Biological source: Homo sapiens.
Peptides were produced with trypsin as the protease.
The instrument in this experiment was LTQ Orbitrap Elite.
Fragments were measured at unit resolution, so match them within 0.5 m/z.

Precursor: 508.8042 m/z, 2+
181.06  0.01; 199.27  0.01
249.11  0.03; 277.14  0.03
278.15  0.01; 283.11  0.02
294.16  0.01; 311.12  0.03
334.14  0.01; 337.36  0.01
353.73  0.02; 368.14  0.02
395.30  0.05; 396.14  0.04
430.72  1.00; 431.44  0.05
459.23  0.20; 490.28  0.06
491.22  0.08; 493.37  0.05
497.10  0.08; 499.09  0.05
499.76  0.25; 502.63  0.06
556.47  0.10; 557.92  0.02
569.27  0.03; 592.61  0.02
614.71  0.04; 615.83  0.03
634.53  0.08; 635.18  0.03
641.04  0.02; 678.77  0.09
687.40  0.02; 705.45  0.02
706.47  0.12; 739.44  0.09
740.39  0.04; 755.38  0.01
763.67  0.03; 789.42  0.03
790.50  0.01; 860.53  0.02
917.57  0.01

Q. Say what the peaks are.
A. y_2-NH3 (277.14), a_4 (283.11), b_4 (311.12), y_6²⁺ (353.73), y_8²⁺ (430.72), y_9²⁺ (459.23), p-H2O²⁺ (499.76), b_8-H2O (705.45), y_6 (706.47), y_7 (763.67), y_8 (860.53)

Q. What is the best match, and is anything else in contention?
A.
* VGPGPALMLR[Label:13C(6)] - 0.99

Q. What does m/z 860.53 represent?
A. mz=860.53; ion=y_8; description=the last 8 residues (PGPALMLR), charge 1+

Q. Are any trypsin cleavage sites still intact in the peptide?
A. No site was missed.